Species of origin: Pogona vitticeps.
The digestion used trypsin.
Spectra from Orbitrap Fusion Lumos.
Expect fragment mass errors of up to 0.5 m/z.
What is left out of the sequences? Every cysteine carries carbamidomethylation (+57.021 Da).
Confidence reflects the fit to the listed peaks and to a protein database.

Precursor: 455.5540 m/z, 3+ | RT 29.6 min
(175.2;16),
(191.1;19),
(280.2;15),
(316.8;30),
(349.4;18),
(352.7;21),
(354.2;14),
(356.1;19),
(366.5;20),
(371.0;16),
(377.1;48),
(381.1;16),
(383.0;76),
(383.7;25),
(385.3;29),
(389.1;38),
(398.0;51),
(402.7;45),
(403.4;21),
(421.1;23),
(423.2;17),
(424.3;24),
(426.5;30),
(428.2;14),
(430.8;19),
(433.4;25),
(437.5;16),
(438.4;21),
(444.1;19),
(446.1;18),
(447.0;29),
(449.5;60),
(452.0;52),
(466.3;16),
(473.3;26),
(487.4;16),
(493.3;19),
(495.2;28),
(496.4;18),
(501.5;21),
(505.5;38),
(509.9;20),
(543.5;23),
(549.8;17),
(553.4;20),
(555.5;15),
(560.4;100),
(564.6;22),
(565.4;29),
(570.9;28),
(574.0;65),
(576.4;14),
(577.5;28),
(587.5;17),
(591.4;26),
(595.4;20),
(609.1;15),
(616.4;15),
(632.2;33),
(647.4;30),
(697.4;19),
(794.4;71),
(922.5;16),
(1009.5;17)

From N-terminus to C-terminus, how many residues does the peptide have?
A total of 12 residues.

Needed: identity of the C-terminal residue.
Arginine (R).

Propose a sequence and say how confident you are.
SMHSQPHSANLR 99%

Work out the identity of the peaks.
{"560.4": "y5", "383.0": "y10(3+)", "794.4": "y7", "574.0": "y10(2+)", "449.5": "precursor-H2O(3+)", "398.0": "y7(2+)", "505.5": "y9(2+)", "385.3": "y3-NH3", "447.0": "b8(2+)", "473.3": "y4", "403.4": "b7(2+)", "697.4": "y6", "191.1": "a2", "356.1": "b3", "349.4": "y6(2+)", "1009.5": "y9", "175.2": "y1", "922.5": "y8"}

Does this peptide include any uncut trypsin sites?
No missed sites.